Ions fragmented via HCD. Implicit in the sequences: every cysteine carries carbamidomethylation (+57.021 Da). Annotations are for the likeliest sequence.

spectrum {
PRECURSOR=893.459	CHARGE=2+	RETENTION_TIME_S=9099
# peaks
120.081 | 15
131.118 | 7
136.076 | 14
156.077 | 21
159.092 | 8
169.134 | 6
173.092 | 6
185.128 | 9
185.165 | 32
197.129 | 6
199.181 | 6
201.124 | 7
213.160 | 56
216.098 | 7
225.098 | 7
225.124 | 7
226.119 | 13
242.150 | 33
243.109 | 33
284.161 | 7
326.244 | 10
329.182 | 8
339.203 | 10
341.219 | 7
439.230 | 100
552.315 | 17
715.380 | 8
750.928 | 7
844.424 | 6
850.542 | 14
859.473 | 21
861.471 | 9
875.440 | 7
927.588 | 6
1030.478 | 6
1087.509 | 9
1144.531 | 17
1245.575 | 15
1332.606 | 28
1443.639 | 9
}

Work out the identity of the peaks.
y1+ +H	156.077
y2+ +S	243.109
y4+ +PV	439.230
y5+ +L	552.315
y6+ +Y	715.380
y7+ +E	844.424
y9+ +GE	1030.478
y10+ +G	1087.509
y11+ +G	1144.531
y12+ +T	1245.575
y13+ +S	1332.606
b2+ +LV	213.160
b3+ +I	326.244
y2-H2O+	225.098
y14-NH3+	1443.639
a2+	185.165
int. PV-CO	169.134
int. PV	197.129
int. QS	216.098
int. IQ	242.150
int. PVS	284.161
int. IQS	329.182
int. VIQ	341.219
imm. Y	136.076

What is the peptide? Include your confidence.
LVIQSTGGGEEYLPVSH
Estimated probability: 0.99